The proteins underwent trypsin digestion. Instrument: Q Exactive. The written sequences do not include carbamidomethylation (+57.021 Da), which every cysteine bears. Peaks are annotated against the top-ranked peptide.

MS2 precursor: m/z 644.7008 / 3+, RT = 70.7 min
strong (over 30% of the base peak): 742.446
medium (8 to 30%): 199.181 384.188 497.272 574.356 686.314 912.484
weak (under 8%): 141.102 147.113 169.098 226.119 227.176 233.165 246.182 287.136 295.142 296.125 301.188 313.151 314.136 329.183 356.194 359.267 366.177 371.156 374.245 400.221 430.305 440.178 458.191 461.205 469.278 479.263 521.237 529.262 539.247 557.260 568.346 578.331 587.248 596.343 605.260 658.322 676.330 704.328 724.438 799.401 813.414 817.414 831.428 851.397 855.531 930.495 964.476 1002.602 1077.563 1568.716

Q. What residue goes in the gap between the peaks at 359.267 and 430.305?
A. The residue matching the gap of 71.038 is alanine (A), residue mass 71.037.

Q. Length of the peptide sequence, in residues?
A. It contains 19 residues.

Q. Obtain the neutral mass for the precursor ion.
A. Using (m/z − 1.00728) × 3, the mass is 1931.081 Da.

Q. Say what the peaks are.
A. 147.113 y1; 246.182 y2; 359.267 y3; 430.305 y4; 574.356 y6; 742.446 y8; 855.531 y9; 1002.602 y10; 227.176 b2; 374.245 b3; 831.428 b8; 930.495 b9; 1077.563 b10; 724.438 y8-H2O; 813.414 b8-H2O; 912.484 b9-H2O; 199.181 a2; 141.102 int(PA-CO); 169.098 int(PA); 226.119 int(PAG); 287.136 int(AGSA); 296.125 int(PSE-H2O); 313.151 int(PAGS); 314.136 int(PSE); 329.183 int(GSAI); 371.156 int(PSEG); 384.188 int(PAGSA); 458.191 int(PSEGS); 461.205 int(FPSE); 497.272 int(PAGSAI); 557.260 int(PSEGSV)

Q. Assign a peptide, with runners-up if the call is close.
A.
1. IIFPSEGSVFLPAGSAIVK [almost certain]

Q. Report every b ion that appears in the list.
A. b2, b3, b8, b9 and b10.

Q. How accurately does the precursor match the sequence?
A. Theoretical m/z 644.6995; mass error +1.9 ppm.